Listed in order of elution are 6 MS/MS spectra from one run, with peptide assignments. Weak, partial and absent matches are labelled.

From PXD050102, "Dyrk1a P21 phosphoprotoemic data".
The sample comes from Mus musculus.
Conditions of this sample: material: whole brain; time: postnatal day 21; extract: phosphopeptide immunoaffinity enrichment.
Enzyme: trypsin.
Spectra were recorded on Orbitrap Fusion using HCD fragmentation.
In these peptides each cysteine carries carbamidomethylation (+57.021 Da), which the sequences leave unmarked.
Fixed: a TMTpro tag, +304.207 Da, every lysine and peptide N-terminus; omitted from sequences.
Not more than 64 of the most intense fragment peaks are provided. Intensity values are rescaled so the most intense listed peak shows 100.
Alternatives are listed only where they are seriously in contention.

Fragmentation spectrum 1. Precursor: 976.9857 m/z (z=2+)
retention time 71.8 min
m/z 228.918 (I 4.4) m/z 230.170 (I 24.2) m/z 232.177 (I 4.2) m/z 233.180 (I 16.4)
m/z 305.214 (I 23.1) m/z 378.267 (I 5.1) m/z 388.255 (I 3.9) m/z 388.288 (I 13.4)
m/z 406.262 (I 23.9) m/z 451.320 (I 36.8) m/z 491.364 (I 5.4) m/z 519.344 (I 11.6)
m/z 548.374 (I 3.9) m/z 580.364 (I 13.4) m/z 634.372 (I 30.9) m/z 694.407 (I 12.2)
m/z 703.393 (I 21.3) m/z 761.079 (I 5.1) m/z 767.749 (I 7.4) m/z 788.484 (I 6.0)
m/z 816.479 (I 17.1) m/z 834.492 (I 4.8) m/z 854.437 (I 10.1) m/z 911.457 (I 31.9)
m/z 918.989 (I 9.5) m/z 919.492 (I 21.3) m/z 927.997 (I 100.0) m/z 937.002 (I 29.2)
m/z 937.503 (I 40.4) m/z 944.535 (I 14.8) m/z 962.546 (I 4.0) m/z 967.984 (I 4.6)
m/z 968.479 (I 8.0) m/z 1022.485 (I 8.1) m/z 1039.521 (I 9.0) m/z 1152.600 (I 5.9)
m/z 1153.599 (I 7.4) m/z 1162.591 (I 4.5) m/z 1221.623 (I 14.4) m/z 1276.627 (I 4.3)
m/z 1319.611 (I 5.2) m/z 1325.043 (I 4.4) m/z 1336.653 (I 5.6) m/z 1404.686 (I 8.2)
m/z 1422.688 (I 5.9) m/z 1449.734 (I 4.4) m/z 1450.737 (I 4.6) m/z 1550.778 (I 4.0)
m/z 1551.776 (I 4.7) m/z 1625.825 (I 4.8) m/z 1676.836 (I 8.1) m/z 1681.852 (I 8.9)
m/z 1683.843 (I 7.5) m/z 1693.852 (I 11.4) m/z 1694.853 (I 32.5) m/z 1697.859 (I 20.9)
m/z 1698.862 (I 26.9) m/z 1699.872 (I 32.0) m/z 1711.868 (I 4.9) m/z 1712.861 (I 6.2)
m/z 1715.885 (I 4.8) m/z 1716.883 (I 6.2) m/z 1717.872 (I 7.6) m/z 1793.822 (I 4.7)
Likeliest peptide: TLDS(+79.97)LQGCNEK (99%)
Fragment assignments: 305.214 -> tag ion; 378.267 -> a1; 406.262 -> b1; 451.320 -> y1; 519.344 -> b2; 580.364 -> y2; 634.372 -> b3; 694.407 -> y3; 703.393 -> b4-H3PO4; 816.479 -> b5-H3PO4; 854.437 -> y4; 911.457 -> y5; 927.997 -> p-H3PO4²⁺; 944.535 -> b6-H3PO4; 967.984 -> p-H2O²⁺; 968.479 -> p-NH3²⁺; 1022.485 -> y6-NH3; 1039.521 -> y6; 1152.600 -> y7; 1153.599 -> y7 iso1; 1221.623 -> y8-H3PO4; 1319.611 -> y8; 1336.653 -> y9-H3PO4; 1404.686 -> b10-H3PO4; 1449.734 -> y10-H3PO4; 1450.737 -> y10-H3PO4 iso1

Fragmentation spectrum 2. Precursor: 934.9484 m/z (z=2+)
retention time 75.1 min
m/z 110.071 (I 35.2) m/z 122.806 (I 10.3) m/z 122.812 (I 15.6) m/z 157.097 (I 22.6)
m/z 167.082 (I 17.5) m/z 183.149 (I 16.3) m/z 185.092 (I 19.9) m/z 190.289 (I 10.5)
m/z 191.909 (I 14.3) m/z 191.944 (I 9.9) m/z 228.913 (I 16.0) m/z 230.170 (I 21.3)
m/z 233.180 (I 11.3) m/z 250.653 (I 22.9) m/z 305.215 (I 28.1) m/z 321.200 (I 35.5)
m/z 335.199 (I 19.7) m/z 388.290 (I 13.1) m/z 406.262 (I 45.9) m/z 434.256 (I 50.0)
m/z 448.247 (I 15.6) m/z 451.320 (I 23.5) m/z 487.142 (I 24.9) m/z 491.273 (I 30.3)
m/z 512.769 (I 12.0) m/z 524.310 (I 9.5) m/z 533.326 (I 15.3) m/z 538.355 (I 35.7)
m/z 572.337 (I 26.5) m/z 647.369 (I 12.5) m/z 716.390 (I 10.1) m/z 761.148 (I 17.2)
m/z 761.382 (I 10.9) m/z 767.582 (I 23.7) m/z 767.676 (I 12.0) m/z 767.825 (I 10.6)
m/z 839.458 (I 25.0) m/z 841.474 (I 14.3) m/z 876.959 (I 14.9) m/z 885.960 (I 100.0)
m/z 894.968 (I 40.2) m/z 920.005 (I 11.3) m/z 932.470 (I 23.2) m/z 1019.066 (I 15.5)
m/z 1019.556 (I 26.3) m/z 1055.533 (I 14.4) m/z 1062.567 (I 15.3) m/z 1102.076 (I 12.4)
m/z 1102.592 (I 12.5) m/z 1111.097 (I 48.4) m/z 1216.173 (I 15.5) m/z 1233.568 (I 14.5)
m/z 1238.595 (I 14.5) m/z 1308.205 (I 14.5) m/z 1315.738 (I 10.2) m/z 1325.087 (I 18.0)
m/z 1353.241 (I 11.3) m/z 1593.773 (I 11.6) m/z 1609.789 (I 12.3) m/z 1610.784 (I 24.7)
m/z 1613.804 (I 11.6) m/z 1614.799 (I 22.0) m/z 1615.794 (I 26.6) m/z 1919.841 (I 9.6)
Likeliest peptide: EVNS(+79.97)TDWDSK (95%)
Fragment assignments: 305.215 -> tag ion; 406.262 -> a1; 434.256 -> b1; 451.320 -> y1; 533.326 -> b2; 538.355 -> y2; 647.369 -> b3; 716.390 -> b4-H3PO4; 839.458 -> y4; 885.960 -> p-H3PO4²⁺; 932.470 -> b6-H3PO4; 1055.533 -> y6; 1233.568 -> b8-H3PO4; 1238.595 -> y8-H3PO4

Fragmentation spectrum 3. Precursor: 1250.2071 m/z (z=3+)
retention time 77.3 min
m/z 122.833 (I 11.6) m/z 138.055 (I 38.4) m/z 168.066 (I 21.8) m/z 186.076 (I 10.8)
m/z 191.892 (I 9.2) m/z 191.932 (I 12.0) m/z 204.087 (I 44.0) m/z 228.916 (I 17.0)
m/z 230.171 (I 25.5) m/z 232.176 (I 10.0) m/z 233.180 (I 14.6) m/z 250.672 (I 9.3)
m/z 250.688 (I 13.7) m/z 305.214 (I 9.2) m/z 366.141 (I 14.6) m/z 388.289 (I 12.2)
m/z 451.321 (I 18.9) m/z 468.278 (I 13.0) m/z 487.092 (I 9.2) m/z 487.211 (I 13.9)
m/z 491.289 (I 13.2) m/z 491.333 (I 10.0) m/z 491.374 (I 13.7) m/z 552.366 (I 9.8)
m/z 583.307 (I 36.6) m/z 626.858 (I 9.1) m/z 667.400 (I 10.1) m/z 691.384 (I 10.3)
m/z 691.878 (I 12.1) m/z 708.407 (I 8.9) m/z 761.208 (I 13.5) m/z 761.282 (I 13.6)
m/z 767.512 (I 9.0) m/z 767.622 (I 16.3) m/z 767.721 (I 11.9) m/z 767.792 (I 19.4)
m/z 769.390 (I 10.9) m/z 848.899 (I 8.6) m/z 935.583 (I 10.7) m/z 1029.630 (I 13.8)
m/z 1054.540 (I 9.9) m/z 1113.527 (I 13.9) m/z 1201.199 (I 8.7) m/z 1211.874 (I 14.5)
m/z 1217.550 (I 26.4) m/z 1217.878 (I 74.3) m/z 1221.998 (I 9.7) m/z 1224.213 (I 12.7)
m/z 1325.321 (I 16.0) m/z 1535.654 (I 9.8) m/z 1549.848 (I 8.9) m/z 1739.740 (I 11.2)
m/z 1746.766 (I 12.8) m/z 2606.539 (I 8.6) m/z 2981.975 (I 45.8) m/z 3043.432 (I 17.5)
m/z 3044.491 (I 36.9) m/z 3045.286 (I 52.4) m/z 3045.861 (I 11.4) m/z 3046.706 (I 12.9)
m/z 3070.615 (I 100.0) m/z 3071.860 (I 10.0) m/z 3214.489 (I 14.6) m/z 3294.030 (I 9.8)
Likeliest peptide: YDWSGAEES(+79.97)DDENAVCAAQNCQRPCK (70%); alternatively YDWS(+79.97)GAEESDDENAVCAAQNCQRPCK (20%)
Too few site-determining ions to place the modification firmly.
Fragment assignments under the best match: 305.214 -> tag ion; 451.321 -> y1; 468.278 -> b1; 583.307 -> b2; 691.384 -> y3-NH3; 708.407 -> y3; 769.390 -> b3; 848.899 -> y11²⁺; 1113.527 -> b7; 1217.550 -> p-H3PO4³⁺; 1217.878 -> p-H3PO4³⁺ iso1

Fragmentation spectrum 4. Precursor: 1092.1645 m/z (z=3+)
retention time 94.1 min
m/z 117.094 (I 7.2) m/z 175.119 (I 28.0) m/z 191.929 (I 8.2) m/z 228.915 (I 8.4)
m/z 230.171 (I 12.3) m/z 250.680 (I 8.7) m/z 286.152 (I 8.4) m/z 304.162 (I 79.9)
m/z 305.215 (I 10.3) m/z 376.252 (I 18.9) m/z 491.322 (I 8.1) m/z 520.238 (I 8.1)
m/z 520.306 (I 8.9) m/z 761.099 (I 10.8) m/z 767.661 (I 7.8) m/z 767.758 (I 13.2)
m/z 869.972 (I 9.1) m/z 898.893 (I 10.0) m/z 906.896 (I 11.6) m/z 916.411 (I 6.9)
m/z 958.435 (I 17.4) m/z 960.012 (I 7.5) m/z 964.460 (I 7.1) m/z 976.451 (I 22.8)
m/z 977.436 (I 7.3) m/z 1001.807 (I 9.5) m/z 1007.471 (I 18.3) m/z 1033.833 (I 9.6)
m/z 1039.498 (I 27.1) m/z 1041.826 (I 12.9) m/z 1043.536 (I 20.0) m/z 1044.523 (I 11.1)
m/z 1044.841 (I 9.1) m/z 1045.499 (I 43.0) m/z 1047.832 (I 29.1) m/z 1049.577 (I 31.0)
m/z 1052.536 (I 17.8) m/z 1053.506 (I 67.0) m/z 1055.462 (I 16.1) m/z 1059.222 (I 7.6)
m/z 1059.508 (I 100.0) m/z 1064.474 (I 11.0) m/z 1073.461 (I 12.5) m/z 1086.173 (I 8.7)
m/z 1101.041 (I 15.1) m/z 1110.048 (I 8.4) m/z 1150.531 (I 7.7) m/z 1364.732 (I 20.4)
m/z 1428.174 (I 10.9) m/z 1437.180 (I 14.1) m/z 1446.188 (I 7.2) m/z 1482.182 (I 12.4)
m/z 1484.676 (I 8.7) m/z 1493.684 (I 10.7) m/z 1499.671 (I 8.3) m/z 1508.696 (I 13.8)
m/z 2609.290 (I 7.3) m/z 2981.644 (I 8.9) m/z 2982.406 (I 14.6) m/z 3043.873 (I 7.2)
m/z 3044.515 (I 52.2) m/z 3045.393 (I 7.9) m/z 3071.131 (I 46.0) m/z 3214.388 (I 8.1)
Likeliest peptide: AGSISTLDSLDFARYSDDGNRET(+79.97)DER (45%); alternatively AGSISTLDSLDFARYS(+79.97)DDGNRETDER (45%)
Too few site-determining ions to place the modification firmly.
Fragment assignments under the best match: 175.119 -> y1; 286.152 -> y2-H2O; 304.162 -> y2; 305.215 -> tag ion; 376.252 -> b1; 520.306 -> b3; 869.972 -> b14²⁺; 906.896 -> y15-H3PO4²⁺; 958.435 -> y8-H3PO4; 1043.536 -> b17-H2O²⁺; 1049.577 -> b8; 1052.536 -> b17²⁺; 1059.508 -> p-H3PO4³⁺; 1064.474 -> y18-H3PO4²⁺; 1073.461 -> y9-H3PO4; 1086.173 -> p-H2O³⁺; 1101.041 -> b18-H2O²⁺; 1110.048 -> b18²⁺; 1364.732 -> b11; 1437.180 -> b24-H3PO4²⁺

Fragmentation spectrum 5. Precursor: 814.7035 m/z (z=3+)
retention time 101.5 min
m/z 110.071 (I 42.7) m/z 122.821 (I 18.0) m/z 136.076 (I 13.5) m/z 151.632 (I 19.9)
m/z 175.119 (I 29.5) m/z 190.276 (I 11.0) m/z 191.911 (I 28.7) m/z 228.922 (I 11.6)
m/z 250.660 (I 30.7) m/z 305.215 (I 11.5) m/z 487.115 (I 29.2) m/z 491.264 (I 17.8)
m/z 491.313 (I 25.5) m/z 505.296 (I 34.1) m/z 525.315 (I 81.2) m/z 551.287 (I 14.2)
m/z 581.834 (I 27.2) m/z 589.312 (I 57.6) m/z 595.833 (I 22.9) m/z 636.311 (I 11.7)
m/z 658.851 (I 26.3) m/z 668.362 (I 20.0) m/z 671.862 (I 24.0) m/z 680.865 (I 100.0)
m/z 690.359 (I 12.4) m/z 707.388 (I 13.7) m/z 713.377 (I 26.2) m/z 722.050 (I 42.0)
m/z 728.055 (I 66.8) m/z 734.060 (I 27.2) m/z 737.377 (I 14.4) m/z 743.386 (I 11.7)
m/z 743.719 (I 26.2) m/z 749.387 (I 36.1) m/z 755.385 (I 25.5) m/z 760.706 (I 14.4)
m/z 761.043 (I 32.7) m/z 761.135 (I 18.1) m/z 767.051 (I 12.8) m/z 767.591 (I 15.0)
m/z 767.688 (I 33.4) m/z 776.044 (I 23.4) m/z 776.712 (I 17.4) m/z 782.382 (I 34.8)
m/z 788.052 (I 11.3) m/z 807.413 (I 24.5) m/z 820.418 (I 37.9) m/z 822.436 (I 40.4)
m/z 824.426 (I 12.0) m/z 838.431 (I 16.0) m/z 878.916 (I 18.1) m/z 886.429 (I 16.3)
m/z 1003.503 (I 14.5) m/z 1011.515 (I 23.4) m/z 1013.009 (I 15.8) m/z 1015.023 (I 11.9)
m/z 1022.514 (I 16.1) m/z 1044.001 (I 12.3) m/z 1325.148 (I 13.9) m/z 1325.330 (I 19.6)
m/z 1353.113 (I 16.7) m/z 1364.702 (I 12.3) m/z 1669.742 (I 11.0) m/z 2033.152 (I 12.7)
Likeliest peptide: MDRPSISVTS(+79.97)PMS(+79.97)PGM(+15.99)LR (75%); alternatively MDRPSISVT(+79.97)SPMS(+79.97)PGM(+15.99)LR (10%)
Too few site-determining ions to place the modification firmly.
Fragment assignments under the best match: 175.119 -> y1; 305.215 -> tag ion; 525.315 -> y5-CH4SO; 551.287 -> b2; 589.312 -> y5; 595.833 -> b8²⁺; 680.865 -> b10-H3PO4²⁺; 690.359 -> b3-NH3; 707.388 -> b3; 886.429 -> y8-H3PO4

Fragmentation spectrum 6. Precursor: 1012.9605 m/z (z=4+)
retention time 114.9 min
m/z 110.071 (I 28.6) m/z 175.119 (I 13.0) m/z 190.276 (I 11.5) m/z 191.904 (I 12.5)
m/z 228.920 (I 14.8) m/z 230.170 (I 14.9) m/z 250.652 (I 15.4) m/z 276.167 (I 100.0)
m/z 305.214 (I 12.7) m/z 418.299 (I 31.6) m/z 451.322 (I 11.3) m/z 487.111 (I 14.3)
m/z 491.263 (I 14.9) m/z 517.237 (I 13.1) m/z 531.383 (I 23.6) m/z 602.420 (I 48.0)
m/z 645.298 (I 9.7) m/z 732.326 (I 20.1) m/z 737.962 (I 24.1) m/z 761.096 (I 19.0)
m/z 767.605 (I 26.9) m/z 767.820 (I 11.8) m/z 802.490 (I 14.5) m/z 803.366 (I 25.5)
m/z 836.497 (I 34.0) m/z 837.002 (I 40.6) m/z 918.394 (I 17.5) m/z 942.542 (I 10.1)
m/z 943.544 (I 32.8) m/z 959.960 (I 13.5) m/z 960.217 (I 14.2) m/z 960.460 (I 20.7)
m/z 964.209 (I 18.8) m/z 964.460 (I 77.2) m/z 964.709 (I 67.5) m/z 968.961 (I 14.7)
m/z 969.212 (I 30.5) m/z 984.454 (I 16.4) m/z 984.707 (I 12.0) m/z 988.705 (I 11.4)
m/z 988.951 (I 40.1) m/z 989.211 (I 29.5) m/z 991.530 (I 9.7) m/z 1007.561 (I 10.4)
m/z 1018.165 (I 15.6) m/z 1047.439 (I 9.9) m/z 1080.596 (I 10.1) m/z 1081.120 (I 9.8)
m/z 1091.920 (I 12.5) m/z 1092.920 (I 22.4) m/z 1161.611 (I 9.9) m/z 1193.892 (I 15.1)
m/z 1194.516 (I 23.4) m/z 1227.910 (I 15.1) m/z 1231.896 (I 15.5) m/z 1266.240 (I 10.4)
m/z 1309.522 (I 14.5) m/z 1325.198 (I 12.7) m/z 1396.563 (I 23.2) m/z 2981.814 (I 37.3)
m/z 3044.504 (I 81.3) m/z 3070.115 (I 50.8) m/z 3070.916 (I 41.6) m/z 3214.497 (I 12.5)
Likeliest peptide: LLAPEDVKQS(+79.97)PDEFCHSDFEDASQGS(+79.97)DTR (85%)
Fragment assignments: 110.071 -> H immonium; 175.119 -> y1; 276.167 -> y2; 305.214 -> tag ion; 418.299 -> b1; 517.237 -> y5-H3PO4; 531.383 -> b2; 602.420 -> b3; 645.298 -> y6-H3PO4; 732.326 -> y7-H3PO4; 737.962 -> b8²⁺; 803.366 -> y8-H3PO4; 836.497 -> b10-H3PO4²⁺; 837.002 -> b10-H3PO4²⁺ iso1; 918.394 -> y9-H3PO4; 942.542 -> b12-H3PO4²⁺; 943.544 -> b6; 991.530 -> b12²⁺; 1047.439 -> y10-H3PO4; 1080.596 -> b14-H3PO4²⁺; 1309.522 -> y12-H3PO4; 1396.563 -> y13-H3PO4